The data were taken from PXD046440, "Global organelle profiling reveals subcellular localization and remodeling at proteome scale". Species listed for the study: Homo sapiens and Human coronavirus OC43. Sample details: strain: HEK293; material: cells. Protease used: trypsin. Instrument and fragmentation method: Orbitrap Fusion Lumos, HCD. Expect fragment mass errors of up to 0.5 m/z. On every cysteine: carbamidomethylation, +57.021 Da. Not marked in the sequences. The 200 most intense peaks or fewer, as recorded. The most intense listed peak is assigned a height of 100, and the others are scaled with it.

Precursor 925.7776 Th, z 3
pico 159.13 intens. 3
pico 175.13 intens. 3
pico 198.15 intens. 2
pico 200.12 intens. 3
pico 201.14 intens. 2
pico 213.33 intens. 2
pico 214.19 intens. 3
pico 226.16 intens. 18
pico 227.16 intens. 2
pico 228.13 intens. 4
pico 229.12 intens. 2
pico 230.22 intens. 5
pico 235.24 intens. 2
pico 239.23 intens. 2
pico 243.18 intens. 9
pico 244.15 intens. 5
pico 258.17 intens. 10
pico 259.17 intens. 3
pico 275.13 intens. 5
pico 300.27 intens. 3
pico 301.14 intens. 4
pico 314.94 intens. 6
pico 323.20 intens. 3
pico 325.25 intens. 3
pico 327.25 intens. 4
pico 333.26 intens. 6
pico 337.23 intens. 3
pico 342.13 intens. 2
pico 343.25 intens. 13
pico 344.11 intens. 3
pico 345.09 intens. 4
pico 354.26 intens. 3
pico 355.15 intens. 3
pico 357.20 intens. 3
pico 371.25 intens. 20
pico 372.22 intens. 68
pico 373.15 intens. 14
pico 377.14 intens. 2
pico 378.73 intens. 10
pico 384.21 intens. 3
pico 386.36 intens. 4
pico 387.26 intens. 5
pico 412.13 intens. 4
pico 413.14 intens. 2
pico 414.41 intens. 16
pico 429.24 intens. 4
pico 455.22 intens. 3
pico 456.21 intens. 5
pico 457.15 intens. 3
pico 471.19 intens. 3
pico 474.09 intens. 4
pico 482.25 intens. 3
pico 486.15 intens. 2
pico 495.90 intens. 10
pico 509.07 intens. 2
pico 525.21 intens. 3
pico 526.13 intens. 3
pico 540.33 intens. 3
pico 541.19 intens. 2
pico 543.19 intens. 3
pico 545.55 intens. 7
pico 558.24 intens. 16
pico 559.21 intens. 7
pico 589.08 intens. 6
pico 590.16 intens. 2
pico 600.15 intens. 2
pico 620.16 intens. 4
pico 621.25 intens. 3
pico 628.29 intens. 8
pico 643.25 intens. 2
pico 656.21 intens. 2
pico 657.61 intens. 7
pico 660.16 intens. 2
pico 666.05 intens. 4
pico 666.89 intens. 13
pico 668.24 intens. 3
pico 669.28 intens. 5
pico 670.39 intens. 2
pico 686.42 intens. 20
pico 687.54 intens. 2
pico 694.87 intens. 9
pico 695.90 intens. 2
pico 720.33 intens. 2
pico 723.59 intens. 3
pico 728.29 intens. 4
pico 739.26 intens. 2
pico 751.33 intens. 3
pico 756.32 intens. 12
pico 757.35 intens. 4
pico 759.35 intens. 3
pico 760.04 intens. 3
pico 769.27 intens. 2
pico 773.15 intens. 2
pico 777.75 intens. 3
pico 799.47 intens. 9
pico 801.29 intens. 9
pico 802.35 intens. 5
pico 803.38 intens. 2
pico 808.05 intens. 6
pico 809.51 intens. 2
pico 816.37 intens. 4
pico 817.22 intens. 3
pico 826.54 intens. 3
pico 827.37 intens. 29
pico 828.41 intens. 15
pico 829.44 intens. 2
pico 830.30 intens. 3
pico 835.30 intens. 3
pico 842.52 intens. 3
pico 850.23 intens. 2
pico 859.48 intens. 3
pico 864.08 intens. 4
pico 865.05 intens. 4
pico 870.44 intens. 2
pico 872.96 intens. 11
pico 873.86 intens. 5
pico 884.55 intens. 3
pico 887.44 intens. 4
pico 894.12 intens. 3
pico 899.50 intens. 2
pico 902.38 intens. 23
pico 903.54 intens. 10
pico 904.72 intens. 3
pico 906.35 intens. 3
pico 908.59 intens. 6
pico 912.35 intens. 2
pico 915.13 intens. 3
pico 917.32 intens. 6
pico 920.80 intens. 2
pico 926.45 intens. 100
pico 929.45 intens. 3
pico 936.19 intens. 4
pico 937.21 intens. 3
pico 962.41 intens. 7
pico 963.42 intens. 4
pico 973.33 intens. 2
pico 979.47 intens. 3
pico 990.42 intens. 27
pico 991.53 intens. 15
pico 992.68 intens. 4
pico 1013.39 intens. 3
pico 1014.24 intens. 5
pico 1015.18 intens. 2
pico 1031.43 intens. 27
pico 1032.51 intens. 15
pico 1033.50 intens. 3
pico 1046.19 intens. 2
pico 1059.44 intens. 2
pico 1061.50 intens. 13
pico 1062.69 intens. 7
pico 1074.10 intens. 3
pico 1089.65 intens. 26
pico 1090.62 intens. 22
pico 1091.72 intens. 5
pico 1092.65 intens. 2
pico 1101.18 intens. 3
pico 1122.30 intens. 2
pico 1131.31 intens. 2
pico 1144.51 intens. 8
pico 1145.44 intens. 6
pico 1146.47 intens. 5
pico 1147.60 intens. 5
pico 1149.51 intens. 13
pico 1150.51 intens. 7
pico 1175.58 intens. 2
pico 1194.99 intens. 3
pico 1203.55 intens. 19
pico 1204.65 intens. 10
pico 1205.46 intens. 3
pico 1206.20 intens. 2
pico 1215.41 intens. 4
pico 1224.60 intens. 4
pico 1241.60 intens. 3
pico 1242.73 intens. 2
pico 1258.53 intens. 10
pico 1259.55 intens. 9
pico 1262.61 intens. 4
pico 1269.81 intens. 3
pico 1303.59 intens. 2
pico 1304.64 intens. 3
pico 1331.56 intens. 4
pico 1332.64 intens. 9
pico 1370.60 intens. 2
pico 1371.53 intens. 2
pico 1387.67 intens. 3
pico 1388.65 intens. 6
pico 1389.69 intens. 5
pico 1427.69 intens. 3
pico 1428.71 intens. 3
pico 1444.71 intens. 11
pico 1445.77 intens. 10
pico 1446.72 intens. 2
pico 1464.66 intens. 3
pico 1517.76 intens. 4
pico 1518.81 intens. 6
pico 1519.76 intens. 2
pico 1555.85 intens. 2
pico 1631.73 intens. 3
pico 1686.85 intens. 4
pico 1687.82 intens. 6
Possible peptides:
1. RTLPCQAYVNQGENLETDQWPQK (high)
Mods: only the fixed ones | Elemental formula: C119H183N35O40S | Theoretical neutral mass: 2774.3082 Da | Cleavages seen: 19 of 22 | Neutral mass: 2774.311 Da
Annotated peaks: 372.22 is y(3), 827.37 is b(7), 1031.43 is y(8), 990.42 is b(8), 1089.65 is b(9), 902.38 is y(7), 1090.62 is b(9) M+1, 371.25 is b(3), 686.42 is y(5), 1203.55 is b(10), 558.24 is y(4), 414.41 is b(7)(2+), 1032.51 is y(8) M+1, 991.53 is b(8) M+1, 828.41 is b(7) M+1, 373.15 is y(3) M+1, 343.25 is a(3), 1061.50 is a(9), 756.32 is b(6), 1444.71 is y(12), 872.96 is b(15)(2+), 495.90 is b(8)(2+), 1445.77 is y(12) M+1, 903.54 is y(7) M+1, 378.73 is b(6)(2+), 1204.65 is b(10) M+1, 258.17 is b(2), 1258.53 is y(10), 801.29 is y(6), 1144.51 is y(9), 628.29 is b(5), 545.55 is b(9)(2+), 962.41 is a(8), 559.21 is y(4) M+1, 1145.44 is y(9) M+1, 314.94 is b(5)(2+), 1388.65 is b(12), 1389.69 is b(12) M+1, 802.35 is y(6) M+1, 275.13 is y(2), 1331.56 is b(11), 757.35 is b(6) M+1, 1517.76 is b(13), 159.13 is W immonium, 1013.39 is y(8)-H2O, 1631.73 is b(14), 1387.67 is y(11), 687.54 is y(5) M+1